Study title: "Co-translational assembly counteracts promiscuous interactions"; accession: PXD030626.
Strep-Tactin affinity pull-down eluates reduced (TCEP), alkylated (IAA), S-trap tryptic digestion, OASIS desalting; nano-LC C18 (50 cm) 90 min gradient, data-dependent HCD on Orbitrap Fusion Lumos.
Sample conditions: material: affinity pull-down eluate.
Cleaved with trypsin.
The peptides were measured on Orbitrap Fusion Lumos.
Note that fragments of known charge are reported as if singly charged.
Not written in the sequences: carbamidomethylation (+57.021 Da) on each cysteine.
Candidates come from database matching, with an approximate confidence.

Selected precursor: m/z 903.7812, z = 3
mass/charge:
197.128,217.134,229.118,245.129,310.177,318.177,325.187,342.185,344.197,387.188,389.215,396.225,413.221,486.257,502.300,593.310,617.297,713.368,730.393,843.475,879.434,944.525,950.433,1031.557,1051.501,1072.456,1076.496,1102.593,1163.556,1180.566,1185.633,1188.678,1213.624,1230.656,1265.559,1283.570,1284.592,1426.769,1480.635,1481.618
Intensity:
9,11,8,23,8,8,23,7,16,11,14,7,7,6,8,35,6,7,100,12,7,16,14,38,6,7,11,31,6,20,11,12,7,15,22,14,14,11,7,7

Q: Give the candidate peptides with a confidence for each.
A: TGLDVMGFETMTPVQASTIPMLAGNK, probability 99%

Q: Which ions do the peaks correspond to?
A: y7 730.39; y10 1031.56; y11 1102.59; internal PVQ 325.19; b12-18 1265.56; y9 944.53; y12 1230.66; y4 389.22; b9 950.43; b12 1283.57; y8 843.48; b4 387.19; y14 1426.77; internal PV 197.13; y3 318.18; y5 502.30; internal LD 229.12; y12-17 1213.62; y7-17 713.37; internal PVQA 396.23; internal IPM 342.19; internal PMLA 413.22; b6 617.30; b5 486.26

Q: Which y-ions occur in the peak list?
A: y3, y4, y5, y7, y8, y9, y10, y11, y12 and y14.

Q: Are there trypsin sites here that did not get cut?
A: No, none.